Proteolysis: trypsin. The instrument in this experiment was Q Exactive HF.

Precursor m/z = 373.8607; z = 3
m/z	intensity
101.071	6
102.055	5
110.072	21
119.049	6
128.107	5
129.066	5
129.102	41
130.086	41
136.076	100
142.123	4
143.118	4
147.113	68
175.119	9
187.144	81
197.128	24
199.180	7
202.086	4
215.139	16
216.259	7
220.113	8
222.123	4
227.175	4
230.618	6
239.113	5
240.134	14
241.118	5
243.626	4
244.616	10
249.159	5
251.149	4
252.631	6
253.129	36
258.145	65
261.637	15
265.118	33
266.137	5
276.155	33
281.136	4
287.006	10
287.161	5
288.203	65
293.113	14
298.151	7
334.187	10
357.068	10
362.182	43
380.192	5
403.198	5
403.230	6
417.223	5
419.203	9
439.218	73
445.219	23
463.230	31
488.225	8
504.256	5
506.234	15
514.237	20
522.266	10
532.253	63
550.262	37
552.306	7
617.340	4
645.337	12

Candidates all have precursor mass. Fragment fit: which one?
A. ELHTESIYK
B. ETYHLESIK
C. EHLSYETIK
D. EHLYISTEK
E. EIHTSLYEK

Answer: E, EIHTSLYEK. The b and y ion matches total 3 for A, 1 for B, 2 for C, 3 for D and 6 for E.

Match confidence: very high, 99%
Ions assigned:
- a1, 102.055
- imm. H, 110.072
- y1-18, 129.102
- y1-17, 130.086
- imm. Y, 136.076
- y1, 147.113
- a2, 215.139
- y3^2, 220.113
- HT internal, 239.113
- IH internal, 251.149
- y2-18, 258.145
- YE-28 internal, 265.118
- y2, 276.155
- YE internal, 293.113
- b3-18, 362.182
- b3, 380.192
- y3, 439.218
- b4-18, 463.230
- b5-18, 550.262
- y4, 552.306